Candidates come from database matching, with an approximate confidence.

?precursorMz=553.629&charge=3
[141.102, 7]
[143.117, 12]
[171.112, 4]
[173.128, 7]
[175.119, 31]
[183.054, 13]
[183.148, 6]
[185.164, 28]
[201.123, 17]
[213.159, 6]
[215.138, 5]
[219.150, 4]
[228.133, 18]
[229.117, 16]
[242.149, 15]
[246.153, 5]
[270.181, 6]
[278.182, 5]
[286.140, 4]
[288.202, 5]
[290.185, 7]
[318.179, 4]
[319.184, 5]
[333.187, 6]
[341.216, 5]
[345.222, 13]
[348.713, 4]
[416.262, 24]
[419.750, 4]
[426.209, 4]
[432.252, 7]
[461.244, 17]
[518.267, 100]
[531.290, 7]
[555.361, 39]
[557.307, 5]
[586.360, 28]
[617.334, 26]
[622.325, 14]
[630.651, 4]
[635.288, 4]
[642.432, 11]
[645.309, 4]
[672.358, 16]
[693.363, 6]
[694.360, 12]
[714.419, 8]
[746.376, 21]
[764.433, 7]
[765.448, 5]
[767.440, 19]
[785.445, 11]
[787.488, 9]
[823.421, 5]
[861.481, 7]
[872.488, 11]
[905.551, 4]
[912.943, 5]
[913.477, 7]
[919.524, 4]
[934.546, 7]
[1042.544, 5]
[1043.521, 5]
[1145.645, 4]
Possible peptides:
1) VIGLSSDLQQ[+0.9840]VGGASAR (0.98)
Mods: deamidation on Q10 | Elemental formula: C69H119N21O26 | Intensity explained: 48% | Protein: Eukaryotic translation initiation factor 3 subunit F (EIF3F, O00303) | Protein positions: 262-278 | Order not fixed by the main ion series: V1-I2, L4-D7, G13-A14
Peak labels: 143.117 [IG-CO internal], 171.112 [IG internal], 173.128 [LS-CO internal], 175.119 [y1], 185.164 [a2], 201.123 [LS internal], 213.159 [b2], 229.117 [DL internal], 242.149 [LQ internal], 246.153 [y2], 270.181 [b3], 286.140 [Q[+0.9840]VG internal], 333.187 [y3], 461.244 [y5], 518.267 [y6], 617.334 [y7], 672.358 [b7], 746.376 [y8], 785.445 [b8], 1042.544 [b10]

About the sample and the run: Biological source: Homo sapiens. Sample details: run type: fraction series; strain: Jurkat; material: cell lysate; extract: ubiquitinated peptides (COFRADIC enrichment); method: Q Exactive. The sample was digested using trypsin. Note that fragmentation was by HCD.